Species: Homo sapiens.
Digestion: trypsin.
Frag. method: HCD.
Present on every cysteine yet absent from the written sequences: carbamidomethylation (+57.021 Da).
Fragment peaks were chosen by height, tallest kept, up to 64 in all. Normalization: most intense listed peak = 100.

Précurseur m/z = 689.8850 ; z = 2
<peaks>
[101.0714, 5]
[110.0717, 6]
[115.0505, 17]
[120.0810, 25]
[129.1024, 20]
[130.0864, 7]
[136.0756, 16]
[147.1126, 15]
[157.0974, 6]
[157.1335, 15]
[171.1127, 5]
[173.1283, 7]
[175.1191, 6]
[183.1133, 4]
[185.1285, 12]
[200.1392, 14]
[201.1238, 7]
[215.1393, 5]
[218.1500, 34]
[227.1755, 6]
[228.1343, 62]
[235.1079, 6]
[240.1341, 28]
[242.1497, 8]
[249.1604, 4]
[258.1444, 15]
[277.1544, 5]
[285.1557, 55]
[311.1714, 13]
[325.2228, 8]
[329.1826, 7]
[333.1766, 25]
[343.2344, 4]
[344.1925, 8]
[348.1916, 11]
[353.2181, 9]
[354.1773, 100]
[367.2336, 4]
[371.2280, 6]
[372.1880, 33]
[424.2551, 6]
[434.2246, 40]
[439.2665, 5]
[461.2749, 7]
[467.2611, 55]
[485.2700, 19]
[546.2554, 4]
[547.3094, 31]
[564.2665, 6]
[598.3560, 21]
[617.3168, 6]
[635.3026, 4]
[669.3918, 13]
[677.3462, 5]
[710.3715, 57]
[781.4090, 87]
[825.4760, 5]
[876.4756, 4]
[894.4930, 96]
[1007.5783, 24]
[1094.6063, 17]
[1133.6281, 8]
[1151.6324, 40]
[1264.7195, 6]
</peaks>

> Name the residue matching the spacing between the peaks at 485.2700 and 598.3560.
The spacing comes out at 113.0860. That corresponds to leucine or isoleucine (L/I), residue mass 113.0841.

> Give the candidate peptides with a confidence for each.
* [+43.0058]-ALGSILAYLTDAK, probability 0.99

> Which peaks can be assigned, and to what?
y1+ 147.1126, y2+ 218.1500, y3+ 333.1766, y4+ 434.2246, y5+ 547.3094, y6+ 710.3715, y7+ 781.4090, y8+ 894.4930, y9+ 1007.5783, y10+ 1094.6063, y11+ 1151.6324, y12+ 1264.7195, b1+ 115.0505, b2+ 228.1343, b3+ 285.1557, b4+ 372.1880, b5+ 485.2700, b6+ 598.3560, b7+ 669.3918, y1-H2O+ 129.1024, y1-NH3+ 130.0864, y2-NH3+ 201.1238, y8-H2O+ 876.4756, y11-H2O+ 1133.6281, b4-H2O+ 354.1773, b5-H2O+ 467.2611, a2+ 200.1392, a4+ 344.1925, internal LA-CO 157.1335, internal LG 171.1127, internal LA 185.1285, internal LT 215.1393, internal IL 227.1755, internal AY 235.1079, internal LGS-H2O 240.1341, internal YL-CO 249.1604, internal LGS 258.1444, internal YL 277.1544, internal LAY 348.1916, internal LGSI 371.2280, internal ILAY 461.2749, Imm-Y 136.0756

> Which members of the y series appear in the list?
y1, y2, y3, y4, y5, y6, y7, y8, y9, y10, y11 and y12.

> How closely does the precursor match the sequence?
Error +3.7 ppm vs. calculated m/z 689.8825.

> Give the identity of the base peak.
The ion observed at m/z 354.1773 is b4-H2O+. It represents the first 4 residues (ALGS), charge 1+ after loss of water.